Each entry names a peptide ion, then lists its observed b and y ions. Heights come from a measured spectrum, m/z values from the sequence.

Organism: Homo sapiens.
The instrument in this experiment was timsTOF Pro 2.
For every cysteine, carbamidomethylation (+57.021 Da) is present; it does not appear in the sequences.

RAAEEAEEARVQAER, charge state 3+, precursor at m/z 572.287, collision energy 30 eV
228.146[9.1] [b(2)]
375.199[20.9] [y(3)]
379.717[38.3] [y(6)++]
415.236[100.0] [y(7)++]
428.225[56.8] [b(4)]
443.699[15.3] [b(8)++]
479.217[13.9] [b(9)++]
479.757[39.0] [y(8)++]
503.257[30.0] [y(4)]
544.278[20.6] [y(9)++]
557.268[61.3] [b(5)]
579.797[27.5] [y(10)++]
602.326[43.2] [y(5)]
628.305[8.7] [b(6)]
644.318[17.8] [y(11)++]
670.831[7.7] [b(12)++]
706.350[12.2] [b(13)++]
708.839[26.1] [y(12)++]
744.358[43.6] [y(13)++]
757.348[25.8] [b(7)]
770.871[13.2] [b(14)++]
779.876[39.4] [y(14)++]
829.464[11.5] [y(7)]
886.390[31.0] [b(8)]
957.427[3.5] [b(9)]

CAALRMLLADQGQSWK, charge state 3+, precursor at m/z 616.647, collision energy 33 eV
460.217[75.8] [y(8)++]
465.257[100.0] [b(8)++]
622.318[37.1] [b(11)++]
714.858[17.7] [b(13)++]
773.414[40.3] [y(13)++]

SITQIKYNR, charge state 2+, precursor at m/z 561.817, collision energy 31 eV
302.171[14.1] [b(3)]
430.230[53.2] [b(4)]
452.225[37.8] [y(3)]
580.320[100.0] [y(4)]
693.404[66.0] [y(5)]
821.463[6.4] [y(6)]
834.472[7.7] [b(7)]
922.510[34.6] [y(7)]

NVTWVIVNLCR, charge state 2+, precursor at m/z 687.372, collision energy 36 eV
315.166[8.0] [b(3)]
335.150[46.0] [y(2)]
448.234[56.2] [y(3)]
501.246[15.3] [b(4)]
562.277[46.7] [y(4)]
600.314[15.3] [b(5)]
661.345[100.0] [y(5)]
774.429[80.3] [y(6)]
873.497[83.9] [y(7)]
926.509[7.3] [b(8)]
1059.577[18.2] [y(8)]
1160.625[88.3] [y(9)]

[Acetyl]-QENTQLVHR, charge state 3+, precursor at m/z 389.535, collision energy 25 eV
206.127[47.1] [y(3)++]
262.669[44.5] [y(4)++]
411.246[100.0] [y(3)]
515.210[60.5] [b(4)]
524.330[50.4] [y(4)]
643.268[19.3] [b(5)]
756.352[48.7] [b(6)]

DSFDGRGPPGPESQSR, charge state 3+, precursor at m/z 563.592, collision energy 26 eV
203.066[16.3] [b(2)]
339.646[31.9] [b(6)++]
352.172[39.0] [y(6)++]
477.242[18.4] [y(4)]
477.736[7.1] [y(9)++]
606.284[23.4] [y(5)]
612.808[50.3] [y(12)++]
670.321[100.0] [y(13)++]
678.284[7.8] [b(6)]
703.337[7.1] [y(6)]
735.306[14.9] [b(7)]
743.855[42.6] [y(14)++]
760.358[33.3] [y(7)]
857.411[59.6] [y(8)]
1011.485[9.2] [y(10)]

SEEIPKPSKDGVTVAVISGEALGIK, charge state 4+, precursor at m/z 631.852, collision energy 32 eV
317.218[34.2] [y(3)]
346.124[79.7] [b(3)]
430.302[65.9] [y(4)]
444.263[40.6] [y(9)++]
459.209[32.5] [b(4)]
501.340[27.6] [y(5)]
630.382[100.0] [y(6)]
634.330[50.4] [b(12)++]
684.356[8.9] [b(6)]
687.404[45.5] [y(7)]
774.436[10.6] [y(8)]
887.520[16.3] [y(9)]
986.588[45.5] [y(10)]

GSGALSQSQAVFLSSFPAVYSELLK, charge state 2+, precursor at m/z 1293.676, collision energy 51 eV
273.119[65.5] [b(4)]
601.294[58.6] [b(7)]
688.326[34.5] [b(8)]
752.419[62.1] [y(6)]
986.490[19.0] [b(11)]
1019.577[43.1] [y(9)]
1133.559[17.2] [b(12)]
1166.646[77.6] [y(10)]
1246.643[20.7] [b(13)]
1333.675[100.0] [b(14)]
1340.710[48.3] [y(12)]
1420.707[17.2] [b(15)]
1453.794[19.0] [y(13)]
1600.862[46.6] [y(14)]
1699.931[51.7] [y(15)]